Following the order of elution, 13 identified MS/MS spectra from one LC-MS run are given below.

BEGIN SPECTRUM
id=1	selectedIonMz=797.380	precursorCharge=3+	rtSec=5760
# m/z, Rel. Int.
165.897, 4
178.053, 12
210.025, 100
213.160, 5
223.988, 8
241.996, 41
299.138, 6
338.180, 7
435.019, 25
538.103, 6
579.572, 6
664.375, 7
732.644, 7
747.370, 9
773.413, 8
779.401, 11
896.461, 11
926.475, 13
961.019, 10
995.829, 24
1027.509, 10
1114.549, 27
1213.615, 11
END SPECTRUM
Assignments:
338.180 y2 +YR
664.375 y5 +NVI
779.401 y6 +D
926.475 y7 +F
1027.509 y8 +T
1114.549 y9 +S
1213.615 y10 +V
Suggested sequence: TGATC[+57.0215]KVDQSEVSTFDNVIYR
Confidence: high, 90%
Modified residues: carbamidomethylation on C5 | Intensity explained: 24%

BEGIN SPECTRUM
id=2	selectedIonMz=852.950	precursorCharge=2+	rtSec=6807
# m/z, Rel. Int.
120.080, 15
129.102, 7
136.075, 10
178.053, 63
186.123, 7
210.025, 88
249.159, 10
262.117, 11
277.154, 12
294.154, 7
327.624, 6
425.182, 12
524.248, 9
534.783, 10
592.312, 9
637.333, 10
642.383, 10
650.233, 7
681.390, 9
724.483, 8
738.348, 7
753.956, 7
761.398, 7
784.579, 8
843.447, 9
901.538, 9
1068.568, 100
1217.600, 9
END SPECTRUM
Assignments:
642.383 y6
843.447 y8 +SN
1068.568 y10 +PQ
534.783 y10 2+
277.154 b2 +IY
637.333 b5 +FNV
129.102 y1-H2O
249.159 a2
425.182 internal YFN
524.248 internal YFNV
120.080 F immonium
136.075 Y immonium
Suggested sequence: IYFNVPQSNPVDIAK
Confidence: high, 90%
Modified residues: none | Intensity explained: 45%

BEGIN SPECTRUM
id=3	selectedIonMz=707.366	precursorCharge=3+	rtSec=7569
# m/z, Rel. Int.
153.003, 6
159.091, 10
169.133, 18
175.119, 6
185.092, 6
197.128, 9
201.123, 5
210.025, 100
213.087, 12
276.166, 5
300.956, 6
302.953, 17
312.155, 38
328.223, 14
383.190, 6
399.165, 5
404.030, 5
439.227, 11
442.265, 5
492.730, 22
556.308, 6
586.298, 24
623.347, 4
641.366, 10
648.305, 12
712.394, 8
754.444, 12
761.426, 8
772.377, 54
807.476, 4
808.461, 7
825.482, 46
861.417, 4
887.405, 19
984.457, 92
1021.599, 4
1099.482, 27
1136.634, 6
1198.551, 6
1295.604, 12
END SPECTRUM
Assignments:
175.119 y1 +R
276.166 y2 +T
439.227 y3 +Y
586.298 y4 +F
772.377 y5 +W
887.405 y6 +D
984.457 y7 +P
492.730 y7 2+
1099.482 y8 +D
1198.551 y9 +V
1295.604 y10 +P
648.305 y10 2+
641.366 b6
754.444 b7 +L
825.482 b8 +A
1021.599 b10 +PV
1136.634 b11 +D
623.347 b6-H2O
807.476 b8-H2O
808.461 b8-NH3
169.133 internal PV-CO
185.092 internal DP-CO
197.128 internal PV
213.087 internal DP
312.155 internal PVD
383.190 internal APVD
399.165 internal PDW
442.265 internal KELA
159.091 W immonium
Suggested sequence: LGVNKELAPVDPDWFYTR
Confidence: very high, 99%
Modified residues: none | Intensity explained: 73%

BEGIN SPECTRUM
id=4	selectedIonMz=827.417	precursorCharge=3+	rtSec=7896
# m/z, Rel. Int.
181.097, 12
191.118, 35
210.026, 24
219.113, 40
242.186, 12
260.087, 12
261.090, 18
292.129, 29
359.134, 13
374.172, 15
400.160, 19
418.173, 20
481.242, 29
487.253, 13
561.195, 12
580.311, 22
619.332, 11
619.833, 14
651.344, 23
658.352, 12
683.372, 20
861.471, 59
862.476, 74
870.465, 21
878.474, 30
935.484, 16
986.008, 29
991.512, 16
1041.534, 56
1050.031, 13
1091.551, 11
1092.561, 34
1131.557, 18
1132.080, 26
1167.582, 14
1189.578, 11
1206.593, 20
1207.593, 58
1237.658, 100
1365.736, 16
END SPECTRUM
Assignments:
481.242 y4
580.311 y5 +V
651.344 y6 +A
878.474 y9 +GGL
1041.534 y10 +Y
1237.658 y12 +PV
619.332 y12 2+
1365.736 y13 +K
683.372 y13 2+
935.484 y17 2+
986.008 y18 2+ +T
1050.031 y19 2+ +Q
1131.557 y20 2+ +Y
219.113 b2 +FA
1167.582 b21 2+
991.512 b18-H2O 2+
191.118 a2
242.186 internal IK
261.090 internal ME
292.129 internal YQ
374.172 internal MEI
619.833 y12 2+ M+1
Suggested sequence: FAYQTMMEIKPVYGGLAVGYNK
Confidence: very high, 99%
Modified residues: none | Intensity explained: 56%
Apparently also in the isolation window: SDGWDTEPFELVEK, 2+, precursor 826.38. Ions: b3 260.087, b5 561.195, y7 861.471, y10 1206.593

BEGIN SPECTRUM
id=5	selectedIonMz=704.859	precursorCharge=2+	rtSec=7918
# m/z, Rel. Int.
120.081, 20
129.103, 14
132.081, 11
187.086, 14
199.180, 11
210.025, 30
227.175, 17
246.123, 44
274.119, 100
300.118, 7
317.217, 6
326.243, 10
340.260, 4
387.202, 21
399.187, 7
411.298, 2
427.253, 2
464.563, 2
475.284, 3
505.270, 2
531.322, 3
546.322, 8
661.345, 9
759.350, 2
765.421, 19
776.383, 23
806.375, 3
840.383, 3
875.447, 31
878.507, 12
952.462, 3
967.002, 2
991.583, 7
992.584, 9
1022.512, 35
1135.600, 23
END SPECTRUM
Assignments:
317.217 y3 +GLK
475.284 y5 +SA
546.322 y6 +A
661.345 y7 +D
776.383 y8 +D
875.447 y9 +V
1022.512 y10 +F
1135.600 y11 +L
274.119 b2 +SW
387.202 b3 +L
129.103 y1-H2O
759.350 y8-NH3
246.123 a2
120.081 F immonium
Suggested sequence: SWLFVDDASAGLK
Confidence: very high, 99%
Modified residues: none | Intensity explained: 65%

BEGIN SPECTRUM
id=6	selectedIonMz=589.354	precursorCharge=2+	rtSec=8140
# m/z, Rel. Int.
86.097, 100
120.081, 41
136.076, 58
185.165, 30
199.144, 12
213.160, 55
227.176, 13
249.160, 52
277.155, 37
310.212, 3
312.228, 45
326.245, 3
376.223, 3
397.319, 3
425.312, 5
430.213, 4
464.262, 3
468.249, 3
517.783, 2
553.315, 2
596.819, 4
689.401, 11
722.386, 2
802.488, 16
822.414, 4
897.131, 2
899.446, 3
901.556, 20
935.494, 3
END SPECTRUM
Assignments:
689.401 y6
802.488 y7 +L
901.556 y8 +V
277.155 b2 +YL
376.223 b3 +V
249.160 a2
185.165 internal LV-CO
213.160 internal LV
227.176 internal LI
326.245 internal LVL
430.213 internal LANM
86.097 L/I immonium
136.076 Y immonium
Suggested sequence: YLVLANMLIK
Confidence: high, 90%
Modified residues: none | Intensity explained: 74%

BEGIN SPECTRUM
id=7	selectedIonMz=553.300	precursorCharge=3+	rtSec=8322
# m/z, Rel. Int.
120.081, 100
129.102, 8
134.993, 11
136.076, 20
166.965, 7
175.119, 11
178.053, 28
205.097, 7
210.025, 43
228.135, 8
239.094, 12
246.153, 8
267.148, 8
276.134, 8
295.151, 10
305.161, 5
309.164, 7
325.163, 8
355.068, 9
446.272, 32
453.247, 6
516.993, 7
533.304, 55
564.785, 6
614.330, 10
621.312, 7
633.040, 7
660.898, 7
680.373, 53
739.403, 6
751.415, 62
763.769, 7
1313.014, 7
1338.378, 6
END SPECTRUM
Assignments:
175.119 y1 +R
246.153 y2 +A
446.272 y4 +SL
533.304 y5 +S
680.373 y6 +F
751.415 y7 +A
614.330 b5-H2O
228.135 internal NI
276.134 internal FQ
120.081 F immonium
Suggested sequence: EKNIFFQAFSSLAR
Confidence: high, 90%
Modified residues: none | Intensity explained: 58%

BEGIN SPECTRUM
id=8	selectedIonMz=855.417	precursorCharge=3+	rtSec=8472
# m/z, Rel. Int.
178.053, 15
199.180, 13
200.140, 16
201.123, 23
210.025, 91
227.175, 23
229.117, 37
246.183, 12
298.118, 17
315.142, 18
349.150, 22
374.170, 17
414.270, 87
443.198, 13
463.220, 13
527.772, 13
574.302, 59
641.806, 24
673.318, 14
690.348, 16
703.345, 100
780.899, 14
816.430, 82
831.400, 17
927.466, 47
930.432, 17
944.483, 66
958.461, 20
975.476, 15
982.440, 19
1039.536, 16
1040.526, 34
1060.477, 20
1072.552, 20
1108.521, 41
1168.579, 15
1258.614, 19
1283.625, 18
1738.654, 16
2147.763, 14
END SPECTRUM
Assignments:
246.183 y2 +VK
414.270 y4 +PA
574.302 y5 +C[+57.0215]
703.345 y6 +E
816.430 y7 +L
944.483 y8 +Q
1072.552 y9 +Q
1258.614 y10 +W
1168.579 y20 2+
229.117 b2 +EV
463.220 b4 +YA
690.348 b6 +NI
927.466 y8-NH3
527.772 y9-H2O 2+
374.170 b3-H2O
673.318 b6-NH3
201.123 a2
349.150 internal YAN
Suggested sequence: EVYANIELGSTEWQQLEC[+57.0215]PAVK
Confidence: very high, 99%
Modified residues: carbamidomethylation on C18 | Intensity explained: 57%

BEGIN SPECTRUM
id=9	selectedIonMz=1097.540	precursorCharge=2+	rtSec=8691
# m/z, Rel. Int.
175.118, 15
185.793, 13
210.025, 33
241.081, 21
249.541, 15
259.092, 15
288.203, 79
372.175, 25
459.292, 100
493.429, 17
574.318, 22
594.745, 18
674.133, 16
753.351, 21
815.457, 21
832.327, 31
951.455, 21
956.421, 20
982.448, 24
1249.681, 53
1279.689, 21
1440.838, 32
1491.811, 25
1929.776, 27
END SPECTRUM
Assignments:
459.292 y4
574.318 y5 +D
1249.681 y11
1491.811 y13 +EI
259.092 b2 +[+42.0106]-SE
372.175 b3 +L
832.327 b7
241.081 b2-H2O
Suggested sequence: [+42.0106]-SELSDEEISLQALYDPSKK
Confidence: high, 90%
Modified residues: acetylation on the N-terminus | Intensity explained: 43%

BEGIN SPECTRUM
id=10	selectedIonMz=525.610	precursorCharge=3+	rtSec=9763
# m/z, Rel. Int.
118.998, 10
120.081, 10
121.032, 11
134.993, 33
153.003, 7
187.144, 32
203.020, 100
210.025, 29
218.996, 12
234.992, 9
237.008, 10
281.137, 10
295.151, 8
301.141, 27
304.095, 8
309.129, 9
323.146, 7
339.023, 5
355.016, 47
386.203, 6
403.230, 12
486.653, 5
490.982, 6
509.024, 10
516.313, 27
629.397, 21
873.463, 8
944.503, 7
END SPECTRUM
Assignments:
516.313 y4
629.397 y5 +L
873.463 y7 +DE
304.095 b2 +[+42.0106]-M[+15.9949]N
Suggested sequence: [+42.0106]-M[+15.9949]NLTALDELVELR
Confidence: high, 90%
Modified residues: acetylation on the N-terminus and oxidation on M1 | Intensity explained: 13%

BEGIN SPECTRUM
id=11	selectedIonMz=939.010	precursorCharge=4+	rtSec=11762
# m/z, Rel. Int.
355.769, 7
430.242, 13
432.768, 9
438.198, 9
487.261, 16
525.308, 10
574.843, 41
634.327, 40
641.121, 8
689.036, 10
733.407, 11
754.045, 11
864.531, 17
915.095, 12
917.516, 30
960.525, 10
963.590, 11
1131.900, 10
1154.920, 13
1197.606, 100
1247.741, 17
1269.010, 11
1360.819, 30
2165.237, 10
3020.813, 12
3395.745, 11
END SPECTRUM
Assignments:
430.242 y4
487.261 y5 +G
634.327 y6 +F
733.407 y7 +V
917.516 y9 +AL
864.531 b8
432.768 b8 2+
963.590 b9 +V
574.843 b12 2+ +AGG
1247.741 b13 +V
1360.819 b14 +I
438.198 internal PPQD
Suggested sequence: LGRPDILVVAGGVIPPQDYKELYDAGVALVFGPGTR
Confidence: high, 90%
Modified residues: none | Intensity explained: 51%

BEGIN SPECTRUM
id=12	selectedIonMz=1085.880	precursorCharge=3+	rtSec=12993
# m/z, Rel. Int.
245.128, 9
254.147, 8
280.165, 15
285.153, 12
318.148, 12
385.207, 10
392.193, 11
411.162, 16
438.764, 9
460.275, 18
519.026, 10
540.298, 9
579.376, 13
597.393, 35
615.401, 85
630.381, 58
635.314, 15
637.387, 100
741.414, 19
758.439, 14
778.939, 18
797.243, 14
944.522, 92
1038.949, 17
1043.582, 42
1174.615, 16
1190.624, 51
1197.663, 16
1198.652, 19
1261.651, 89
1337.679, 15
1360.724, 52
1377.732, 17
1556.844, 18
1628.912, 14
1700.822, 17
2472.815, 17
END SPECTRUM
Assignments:
460.275 y4
630.381 y6 +GL
758.439 y7 +Q
944.522 y8 +W
1043.582 y9 +V
1190.624 y10 +M[+15.9949]
1261.651 y11 +A
1360.724 y12 +V
1556.844 y14 +PV
778.939 y14 2+
635.314 b5
1174.615 b10
1337.679 b11 +Y
741.414 y7-NH3
1197.663 y11-CH4SO
245.128 internal PF
254.147 internal GPV
318.148 internal VAM[+15.9949]
385.207 internal GLDV
392.193 internal PFF
540.298 internal PSLIE
Suggested sequence: DKPFFPSLIEYMSSGPVVAM[+15.9949]VWQGLDVVK
Confidence: high, 90%
Modified residues: oxidation on M20 | Intensity explained: 59%

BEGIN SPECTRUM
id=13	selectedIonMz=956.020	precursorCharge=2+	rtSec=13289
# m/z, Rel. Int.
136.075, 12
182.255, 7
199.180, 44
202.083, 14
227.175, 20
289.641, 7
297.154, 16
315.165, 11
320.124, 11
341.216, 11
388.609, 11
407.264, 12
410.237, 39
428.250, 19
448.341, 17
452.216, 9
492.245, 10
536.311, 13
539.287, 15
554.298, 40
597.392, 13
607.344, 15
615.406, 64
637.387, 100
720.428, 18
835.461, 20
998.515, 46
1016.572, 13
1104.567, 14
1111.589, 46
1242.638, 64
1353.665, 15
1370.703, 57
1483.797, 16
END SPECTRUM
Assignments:
407.264 y3 +FIK
536.311 y4 +E
607.344 y5 +A
720.428 y6 +L
835.461 y7 +D
998.515 y8 +Y
1111.589 y9 +L
1242.638 y10 +M
1370.703 y11 +Q
1483.797 y12 +L
227.175 b2 +LL
341.216 b3 +N
428.250 b4 +S
1353.665 y11-NH3
410.237 b4-H2O
199.180 a2
202.083 internal NS
297.154 internal LNS-H2O
315.165 internal LNS
136.075 Y immonium
Suggested sequence: LLNSLQMLYDLAEFIK
Confidence: very high, 99%
Modified residues: none | Intensity explained: 61%

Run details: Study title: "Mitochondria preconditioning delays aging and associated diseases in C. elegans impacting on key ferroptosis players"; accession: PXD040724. organism=Caenorhabditis elegans. The study asks whether mild iron depletion, through frataxin silencing or the iron chelator bipyridine, protects C. elegans against hypoxia-, age- and proteotoxicity-induced neuromuscular decline, possibly by counteracting ferroptosis. Proteomics of worm lysates was used to examine the mechanism. Experimental condition: material: whole worms; extract: tryptic digest of worm lysate. Digestion: trypsin. The experiment used Q Exactive as its mass spectrometer.